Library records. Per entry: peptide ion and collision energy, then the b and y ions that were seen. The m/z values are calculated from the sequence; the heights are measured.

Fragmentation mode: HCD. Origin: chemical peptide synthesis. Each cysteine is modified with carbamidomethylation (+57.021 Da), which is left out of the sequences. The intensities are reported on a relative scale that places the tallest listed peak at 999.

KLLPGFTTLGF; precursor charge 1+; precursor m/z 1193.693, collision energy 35
1) (839.430 999) (y8)
2) (971.592 230) (b9)
3) (355.270 190) (b3)
4) (858.508 187) (b8)
5) (757.461 183) (b7)
6) (952.514 148) (y9)
7) (1028.614 74) (b10)
8) (509.345 73) (b5)
9) (538.287 47) (y5)
10) (336.192 41) (y3)
11) (242.186 38) (b2)
12) (452.323 25) (b4)
13) (166.086 25) (y1)
14) (223.108 22) (y2)
15) (685.356 21) (y6)
16) (437.239 17) (y4)

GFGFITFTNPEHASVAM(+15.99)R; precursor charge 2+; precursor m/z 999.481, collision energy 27
1) (1013.483 999) (y9)
2) (738.849 532) (y13 2+)
3) (1476.690 510) (y13)
4) (1228.574 449) (y11)
5) (1375.642 438) (y12)
6) (175.119 397) (y1)
7) (409.187 384) (b4)
8) (1127.526 373) (y10)
9) (787.388 370) (y7)
10) (688.325 312) (y12 2+)
11) (795.391 297) (y14 2+)
12) (579.292 253) (y5)
13) (897.436 239) (y16 2+)
14) (650.329 216) (y6)
15) (623.319 186) (b6)
16) (1348.632 174) (b12)
17) (868.925 161) (y15 2+)
18) (262.119 137) (b3)
19) (1793.864 128) (y16)

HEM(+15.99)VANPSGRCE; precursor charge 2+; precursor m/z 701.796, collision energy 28
1) (267.109 999) (b2)
2) (705.298 971) (y6)
3) (890.378 710) (y8)
4) (1136.482 636) (y10)
5) (819.341 489) (y7)
6) (698.293 448) (b6)
7) (989.447 374) (y9)
8) (1265.525 273) (y11)
9) (513.213 256) (b4)
10) (414.144 194) (b3)
11) (584.250 189) (b5)
12) (521.214 123) (y4)
13) (628.269 112) (b11 2+)
14) (548.254 87) (b10 2+)
15) (308.091 82) (y2)
16) (608.246 55) (y5)
17) (882.377 48) (b8)

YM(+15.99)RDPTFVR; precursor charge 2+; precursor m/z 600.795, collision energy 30
1) (619.356 999) (y5)
2) (582.234 399) (b4)
3) (175.119 316) (y1)
4) (734.383 74) (y6)
5) (927.403 57) (b7)
6) (1026.471 52) (b8)
7) (445.746 22) (y7 2+)
8) (311.106 14) (b2)

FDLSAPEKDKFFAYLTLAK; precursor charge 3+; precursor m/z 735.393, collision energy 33
1) (263.103 999) (b2)
2) (914.996 706) (y16 2+)
3) (147.113 606) (y1)
4) (835.961 604) (y14 2+)
5) (218.150 567) (y2)
6) (871.480 476) (y15 2+)
7) (1073.603 410) (y9)
8) (779.466 372) (y7)
9) (971.538 367) (y17 2+)
10) (376.187 346) (b3)
11) (722.914 341) (y12 2+)
12) (708.429 332) (y6)
13) (331.234 314) (y3)
14) (926.535 311) (y8)
15) (432.282 305) (y4)

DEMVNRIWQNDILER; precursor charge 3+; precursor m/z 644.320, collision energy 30
1) (843.941 999) (y13 2+)
2) (778.421 819) (y12 2+)
3) (728.886 664) (y11 2+)
4) (245.077 595) (b2)
5) (759.400 246) (y6)
6) (530.330 172) (y4)
7) (858.414 155) (b7)
8) (376.117 146) (b3)
9) (887.458 144) (y7)
10) (417.246 126) (y3)
11) (645.357 107) (y5)
12) (175.119 94) (y1)
13) (745.330 84) (b6)
14) (1073.537 80) (y8)
15) (671.865 70) (y10 2+)
16) (1044.493 65) (b8)
17) (373.169 46) (b6 2+)
18) (522.750 35) (b8 2+)
19) (304.162 33) (y2)
20) (475.186 17) (b4)
21) (444.233 17) (y7 2+)
22) (1186.621 17) (y9)
23) (537.272 15) (y8 2+)
24) (586.779 13) (b9 2+)
25) (1401.622 8) (b11)
26) (701.314 6) (b11 2+)
27) (814.398 6) (b13 2+)
28) (1172.552 5) (b9)

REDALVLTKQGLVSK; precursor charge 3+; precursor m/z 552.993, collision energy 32
1) (684.367 999) (b6)
2) (585.299 808) (b5)
3) (797.452 440) (b7)
4) (234.145 420) (y2)
5) (860.520 403) (y8)
6) (631.377 304) (y6)
7) (759.472 241) (y7)
8) (472.215 226) (b4)
9) (898.499 222) (b8)
10) (973.604 203) (y9)
11) (147.113 183) (y1)
12) (503.319 183) (y5)
13) (430.764 160) (y8 2+)
14) (487.306 127) (y9 2+)
15) (380.240 127) (y7 2+)
16) (401.178 110) (b3)
17) (333.213 96) (y3)
18) (577.830 79) (b10 2+)
19) (606.341 70) (b11 2+)
20) (1026.594 61) (b9)
21) (536.840 54) (y10 2+)
22) (342.687 51) (b6 2+)
23) (449.753 43) (b8 2+)
24) (712.417 36) (b13 2+)
25) (1072.672 30) (y10)
26) (755.933 28) (b14 2+)
27) (662.883 26) (b12 2+)
28) (446.297 24) (y4)
29) (293.153 19) (b5 2+)
30) (628.900 18) (y12 2+)
31) (399.229 18) (b7 2+)
32) (286.151 11) (b2)
33) (316.192 7) (y6 2+)
34) (513.801 6) (b9 2+)

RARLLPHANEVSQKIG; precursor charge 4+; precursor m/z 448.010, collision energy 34
1) (579.828 999) (b10 2+)
2) (422.767 801) (b7 2+)
3) (386.888 560) (b10 3+)
4) (343.874 467) (b9 3+)
5) (282.180 357) (b7 3+)
6) (515.307 335) (b9 2+)
7) (354.237 315) (b6 2+)
8) (458.285 286) (b8 2+)
9) (629.362 161) (b11 2+)
10) (672.878 142) (b12 2+)
11) (317.218 135) (y3)
12) (532.309 110) (y5)
13) (189.123 107) (y2)
14) (305.711 104) (b5 2+)
15) (305.859 90) (b8 3+)
16) (736.908 75) (b13 2+)
17) (419.911 56) (b11 3+)
18) (448.921 56) (b12 3+)
19) (192.627 43) (b3 2+)
20) (631.377 40) (y6)
21) (707.468 29) (b6)
22) (445.277 28) (y4)
23) (760.420 19) (y7)
24) (610.415 16) (b5)
25) (534.306 15) (b14 3+)
26) (249.169 14) (b4 2+)
27) (159.113 11) (y3 2+)

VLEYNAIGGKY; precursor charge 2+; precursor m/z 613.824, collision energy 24
1) (1014.489 999) (y9)
2) (213.160 613) (b2)
3) (885.446 411) (y8)
4) (424.219 358) (y4)
5) (342.202 200) (b3)
6) (722.383 182) (y7)
7) (1127.573 153) (y10)
8) (564.290 138) (y10 2+)
9) (537.303 137) (y5)
10) (608.340 99) (y6)
11) (690.346 84) (b6)
12) (803.430 74) (b7)
13) (182.081 67) (y1)
14) (507.748 62) (y9 2+)
15) (367.198 60) (y3)
16) (310.176 41) (y2)
17) (505.266 40) (b4)
18) (523.287 36) (b10 2+)
19) (1045.568 28) (b10)
20) (619.309 28) (b5)
21) (917.473 23) (b9)
22) (860.451 17) (b8)
23) (443.227 6) (y8 2+)